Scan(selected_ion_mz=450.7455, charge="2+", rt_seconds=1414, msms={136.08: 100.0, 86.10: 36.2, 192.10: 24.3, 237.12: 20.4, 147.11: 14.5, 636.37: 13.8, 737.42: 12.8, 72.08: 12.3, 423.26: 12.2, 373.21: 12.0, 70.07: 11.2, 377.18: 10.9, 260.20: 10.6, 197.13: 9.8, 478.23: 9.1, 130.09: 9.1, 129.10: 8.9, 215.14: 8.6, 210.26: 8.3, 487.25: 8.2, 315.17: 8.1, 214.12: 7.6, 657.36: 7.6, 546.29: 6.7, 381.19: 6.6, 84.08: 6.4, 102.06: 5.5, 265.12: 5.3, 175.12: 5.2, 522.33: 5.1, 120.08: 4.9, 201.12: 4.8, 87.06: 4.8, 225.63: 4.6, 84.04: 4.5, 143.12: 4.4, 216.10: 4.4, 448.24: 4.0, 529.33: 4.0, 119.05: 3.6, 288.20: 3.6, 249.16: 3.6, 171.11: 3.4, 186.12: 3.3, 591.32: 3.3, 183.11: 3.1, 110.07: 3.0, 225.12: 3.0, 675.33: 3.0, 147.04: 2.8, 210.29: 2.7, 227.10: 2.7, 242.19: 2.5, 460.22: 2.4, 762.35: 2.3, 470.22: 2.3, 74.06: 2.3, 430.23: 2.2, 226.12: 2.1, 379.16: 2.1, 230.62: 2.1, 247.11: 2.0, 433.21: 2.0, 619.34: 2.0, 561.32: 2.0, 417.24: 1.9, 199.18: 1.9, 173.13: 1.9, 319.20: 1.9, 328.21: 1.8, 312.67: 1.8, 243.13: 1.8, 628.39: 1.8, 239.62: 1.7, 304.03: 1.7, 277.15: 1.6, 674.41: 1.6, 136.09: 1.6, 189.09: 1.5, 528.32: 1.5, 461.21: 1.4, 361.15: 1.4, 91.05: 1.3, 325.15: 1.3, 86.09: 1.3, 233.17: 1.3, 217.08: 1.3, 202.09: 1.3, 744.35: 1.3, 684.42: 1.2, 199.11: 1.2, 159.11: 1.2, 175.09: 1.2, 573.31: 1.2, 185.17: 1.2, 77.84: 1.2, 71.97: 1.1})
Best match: YTNVYIK (prob. 99%)
Elemental formula: C43H65N9O12; Error: +1.3 ppm; Bonds covered: 6 of 6; Taxon: Toxoplasma gondii; Neutral mass: 899.476 Da; Stretches of unproven order: none
Fragment ions:
V immonium 72.08
T immonium 74.06
K-17 immonium 84.08
L/I immonium 86.10
N immonium 87.06
y1-18 129.10
y1-17 130.09
Y immonium 136.08
y1 147.11
internal NV-28 186.12
internal NV 214.12
internal TN 216.10
a2 237.12
y2-18 242.19
b2-18 247.11
internal YI-28 249.16
y2 260.20
b2 265.12
internal YI 277.15
internal TNV 315.17
b3-18 361.15
internal NVY 377.18
b3 379.16
y3 423.26
b4-18 460.22
b4-17 461.21
b4 478.23
y4 522.33
y5-17 619.34
y5 636.37
y6 737.42
Further peaks fit a co-eluting peptide: VHGSPLSEEELR (3+), giving y1 175.12, y2 288.20, b4 381.19, y3 417.24, y4 546.29, b6 591.32, y5 675.33

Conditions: The biological material was derived from Toxoplasma gondii. The sample was digested using trypsin. Spectrometer: Q Exactive HF.